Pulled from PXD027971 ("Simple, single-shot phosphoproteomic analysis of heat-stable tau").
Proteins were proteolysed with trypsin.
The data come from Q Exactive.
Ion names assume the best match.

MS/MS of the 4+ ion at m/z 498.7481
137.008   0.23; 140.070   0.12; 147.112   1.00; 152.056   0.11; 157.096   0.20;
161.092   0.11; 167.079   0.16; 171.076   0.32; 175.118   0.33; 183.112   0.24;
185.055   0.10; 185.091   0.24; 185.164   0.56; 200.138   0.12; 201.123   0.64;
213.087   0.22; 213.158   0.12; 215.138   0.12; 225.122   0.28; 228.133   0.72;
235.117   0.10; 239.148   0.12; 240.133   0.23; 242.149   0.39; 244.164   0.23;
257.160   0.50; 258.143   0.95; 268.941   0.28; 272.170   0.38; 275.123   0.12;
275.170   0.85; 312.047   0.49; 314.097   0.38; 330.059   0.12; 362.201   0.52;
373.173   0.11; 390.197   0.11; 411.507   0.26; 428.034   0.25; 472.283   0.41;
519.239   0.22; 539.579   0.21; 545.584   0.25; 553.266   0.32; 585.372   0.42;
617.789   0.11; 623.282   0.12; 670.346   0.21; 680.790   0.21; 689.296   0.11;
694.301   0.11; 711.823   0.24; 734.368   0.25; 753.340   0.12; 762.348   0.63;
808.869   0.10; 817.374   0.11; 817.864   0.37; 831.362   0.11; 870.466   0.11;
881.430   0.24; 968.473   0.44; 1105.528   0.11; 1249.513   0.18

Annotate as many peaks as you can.
* 147.112 = y1
* 200.138 = a3
* 228.133 = b3
* 257.160 = y2-H2O
* 258.143 = y2-NH3
* 275.170 = y2
* 373.173 = y3-NH3
* 390.197 = y3
* 519.239 = y4
* 553.266 = y9²⁺
* 617.789 = y10²⁺
* 711.823 = y12²⁺
* 734.368 = y6
* 753.340 = y13-H2O²⁺
* 762.348 = y13²⁺
* 817.374 = y14-H2O²⁺
* 817.864 = y14-NH3²⁺
* 881.430 = y7
* 968.473 = y8
* 1105.528 = y9

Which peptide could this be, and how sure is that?
1) AGVIQTSTEHSFSKEDQK (99%)

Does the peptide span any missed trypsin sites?
Cleavage did not occur after K14; the total is 1.

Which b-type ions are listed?
b3.

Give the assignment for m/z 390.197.
m/z 390.197 represents y3, namely the last 3 residues (DQK), charge 1+.

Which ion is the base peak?
Peak m/z 147.112 -> y1: the last residue (K), charge 1+.